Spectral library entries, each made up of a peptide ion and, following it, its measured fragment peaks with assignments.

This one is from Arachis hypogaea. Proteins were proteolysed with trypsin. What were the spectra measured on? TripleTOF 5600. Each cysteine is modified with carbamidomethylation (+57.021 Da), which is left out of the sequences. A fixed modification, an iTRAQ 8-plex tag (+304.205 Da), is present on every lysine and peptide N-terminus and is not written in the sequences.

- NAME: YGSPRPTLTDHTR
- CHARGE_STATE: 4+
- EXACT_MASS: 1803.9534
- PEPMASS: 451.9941
Mz: 110.071 relInt: 63.13 annotation: imm. H
Mz: 112.087 relInt: 9.95 annotation: imm. R-NH3
Mz: 136.076 relInt: 75.49 annotation: imm. Y
Mz: 138.036 relInt: 8.73
Mz: 141.102 relInt: 20.65
Mz: 143.100 relInt: 23.12
Mz: 145.103 relInt: 10.26
Mz: 147.105 relInt: 14.55
Mz: 149.022 relInt: 12.10
Mz: 153.107 relInt: 100.00
Mz: 158.093 relInt: 13.32 annotation: y1-NH3+
Mz: 163.111 relInt: 11.00
Mz: 175.119 relInt: 43.95 annotation: y1+
Mz: 201.179 relInt: 35.52
Mz: 203.181 relInt: 13.29
Mz: 205.189 relInt: 11.30
Mz: 219.193 relInt: 25.27
Mz: 221.196 relInt: 9.03
Mz: 237.135 relInt: 20.21
Mz: 253.089 relInt: 11.64
Mz: 254.160 relInt: 18.37
Mz: 276.168 relInt: 33.08 annotation: y2+
Mz: 305.211 relInt: 28.78 annotation: whole tag
Mz: 336.130 relInt: 9.01
Mz: 397.204 relInt: 8.58
Mz: 404.281 relInt: 28.22
Mz: 413.223 relInt: 94.34
Mz: 413.226 relInt: 16.70 annotation: y3+
Mz: 424.267 relInt: 9.25
Mz: 440.279 relInt: 10.57 annotation: a1+
Mz: 468.273 relInt: 17.46 annotation: b1+
Mz: 511.227 relInt: 8.89 annotation: y4-NH3+
Mz: 519.310 relInt: 16.67
Mz: 522.352 relInt: 26.81
Mz: 525.280 relInt: 10.58
Mz: 525.299 relInt: 11.80 annotation: b2+
Mz: 528.249 relInt: 28.78 annotation: y4+
Mz: 528.270 relInt: 8.58
Mz: 574.843 relInt: 10.58
Mz: 619.408 relInt: 15.44
Mz: 629.278 relInt: 8.73
Mz: 629.301 relInt: 15.00 annotation: y5+
Mz: 629.319 relInt: 16.24
Mz: 660.339 relInt: 8.34 annotation: y12-H2O++
Mz: 669.358 relInt: 17.15 annotation: y12++
Mz: 742.371 relInt: 8.42 annotation: y6+
Mz: 749.359 relInt: 10.28
Mz: 759.398 relInt: 8.28
Mz: 806.398 relInt: 9.03
Mz: 843.410 relInt: 10.41
Mz: 844.482 relInt: 12.52
Mz: 848.461 relInt: 8.49 annotation: b5-NH3+
Mz: 865.471 relInt: 12.87 annotation: b5+
Mz: 940.496 relInt: 10.41 annotation: y8+
Mz: 1035.561 relInt: 8.73
Mz: 1035.594 relInt: 9.19
Mz: 1045.570 relInt: 15.33 annotation: b7-H2O+
Mz: 1063.574 relInt: 29.39 annotation: b7+
Mz: 1088.532 relInt: 11.19
Mz: 1193.624 relInt: 10.72 annotation: y10+
Mz: 1338.693 relInt: 10.38
Mz: 1392.720 relInt: 12.27 annotation: b10+
Mz: 1501.767 relInt: 11.03
Mz: 1804.942 relInt: 29.15
Estimated confidence: almost certain, 99%

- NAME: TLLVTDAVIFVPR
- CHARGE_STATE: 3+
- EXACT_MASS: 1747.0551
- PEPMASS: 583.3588
Mz: 136.074 relInt: 52.93
Mz: 141.094 relInt: 20.34
Mz: 143.102 relInt: 21.73
Mz: 145.107 relInt: 20.34
Mz: 147.109 relInt: 20.40
Mz: 153.112 relInt: 14.87
Mz: 159.094 relInt: 28.47
Mz: 175.115 relInt: 26.83
Mz: 191.099 relInt: 14.98
Mz: 201.185 relInt: 18.93
Mz: 219.191 relInt: 24.10
Mz: 253.084 relInt: 25.61
Mz: 255.083 relInt: 35.28
Mz: 255.094 relInt: 24.33
Mz: 255.143 relInt: 50.24 annotation: y2-NH3+
Mz: 261.162 relInt: 21.80
Mz: 266.110 relInt: 15.16
Mz: 272.172 relInt: 70.90 annotation: y2+
Mz: 288.122 relInt: 20.98 annotation: int. TDA
Mz: 305.198 relInt: 14.04
Mz: 305.214 relInt: 21.73 annotation: whole tag
Mz: 362.226 relInt: 16.67
Mz: 371.233 relInt: 22.96 annotation: y3+
Mz: 383.163 relInt: 18.37
Mz: 385.170 relInt: 19.15
Mz: 388.242 relInt: 36.52
Mz: 404.270 relInt: 35.21
Mz: 404.292 relInt: 16.27
Mz: 406.261 relInt: 39.62 annotation: b1+
Mz: 420.233 relInt: 17.58
Mz: 431.213 relInt: 16.14
Mz: 451.304 relInt: 16.27
Mz: 451.318 relInt: 45.02
Mz: 491.354 relInt: 15.30 annotation: a2+
Mz: 501.336 relInt: 27.51 annotation: b2-H2O+
Mz: 517.354 relInt: 20.39
Mz: 518.306 relInt: 61.18 annotation: y4+
Mz: 518.328 relInt: 35.33
Mz: 519.328 relInt: 96.14
Mz: 519.353 relInt: 79.39 annotation: b2+
Mz: 535.310 relInt: 16.14
Mz: 566.356 relInt: 14.69
Mz: 604.432 relInt: 13.78 annotation: a3+
Mz: 631.381 relInt: 36.79
Mz: 631.398 relInt: 55.81 annotation: y5+
Mz: 631.418 relInt: 27.27
Mz: 632.396 relInt: 83.94
Mz: 632.417 relInt: 97.85 annotation: b3+
Mz: 632.441 relInt: 100.00
Mz: 730.456 relInt: 49.00 annotation: y6+
Mz: 730.491 relInt: 18.99
Mz: 731.508 relInt: 42.21 annotation: b4+
Mz: 762.522 relInt: 15.19
Mz: 777.438 relInt: 20.57
Mz: 801.471 relInt: 14.89
Mz: 801.532 relInt: 16.27
Mz: 802.516 relInt: 18.27
Mz: 836.422 relInt: 19.60
Mz: 911.591 relInt: 20.42
Mz: 916.506 relInt: 21.67
Mz: 947.549 relInt: 52.83
Mz: 947.591 relInt: 18.99
Mz: 1017.556 relInt: 33.79 annotation: y9+
Mz: 1018.615 relInt: 45.26 annotation: b7+
Estimated confidence: almost certain, 99%

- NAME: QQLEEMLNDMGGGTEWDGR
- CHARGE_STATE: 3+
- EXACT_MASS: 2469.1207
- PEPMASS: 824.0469
Mz: 104.052 relInt: 6.85 annotation: imm. M
Mz: 136.074 relInt: 10.60
Mz: 143.103 relInt: 9.64
Mz: 145.099 relInt: 7.85
Mz: 175.118 relInt: 10.16 annotation: y1+
Mz: 201.181 relInt: 14.03
Mz: 219.191 relInt: 13.72
Mz: 221.194 relInt: 6.59
Mz: 232.139 relInt: 30.40 annotation: y2+
Mz: 255.087 relInt: 9.66
Mz: 259.091 relInt: 10.20
Mz: 305.215 relInt: 9.47
Mz: 343.164 relInt: 11.13
Mz: 381.177 relInt: 8.21
Mz: 418.299 relInt: 12.81
Mz: 433.258 relInt: 14.53
Mz: 433.273 relInt: 13.07 annotation: b1+
Mz: 433.288 relInt: 7.84
Mz: 451.314 relInt: 10.75
Mz: 522.351 relInt: 13.46
Mz: 533.241 relInt: 11.39 annotation: y4+
Mz: 548.371 relInt: 7.68
Mz: 561.323 relInt: 25.51 annotation: b2+
Mz: 662.279 relInt: 10.18 annotation: y5+
Mz: 674.401 relInt: 16.99
Mz: 674.425 relInt: 9.45 annotation: b3+
Mz: 703.392 relInt: 5.87
Mz: 751.441 relInt: 8.48
Mz: 784.486 relInt: 7.72
Mz: 803.443 relInt: 16.04 annotation: b4+
Mz: 803.475 relInt: 15.67
Mz: 820.356 relInt: 14.38 annotation: y7+
Mz: 877.351 relInt: 6.51
Mz: 877.386 relInt: 14.69 annotation: y8+
Mz: 877.425 relInt: 7.46
Mz: 882.498 relInt: 8.83
Mz: 883.453 relInt: 7.50
Mz: 904.517 relInt: 11.08
Mz: 916.417 relInt: 5.93
Mz: 932.486 relInt: 42.11 annotation: b5+
Mz: 932.513 relInt: 38.28
Mz: 932.549 relInt: 15.53
Mz: 934.390 relInt: 53.61 annotation: y9+
Mz: 934.419 relInt: 22.81
Mz: 1035.582 relInt: 7.00
Mz: 1063.501 relInt: 9.87
Mz: 1063.527 relInt: 20.61 annotation: b6+
Mz: 1063.564 relInt: 20.04
Mz: 1065.425 relInt: 13.06
Mz: 1065.441 relInt: 9.79 annotation: y10+
Mz: 1065.457 relInt: 8.51
Mz: 1065.598 relInt: 7.84
Mz: 1065.637 relInt: 6.00
Mz: 1129.613 relInt: 7.50
Mz: 1176.620 relInt: 11.07 annotation: b7+
Mz: 1180.466 relInt: 7.20 annotation: y11+
Mz: 1228.648 relInt: 8.83
Mz: 1228.674 relInt: 8.15
Mz: 1294.514 relInt: 9.86 annotation: y12+
Mz: 1294.561 relInt: 8.46
Mz: 1341.739 relInt: 11.72
Mz: 1405.691 relInt: 11.88 annotation: b9+
Mz: 1645.933 relInt: 100.00
Mz: 1646.880 relInt: 7.53
Estimated confidence: almost certain, 99%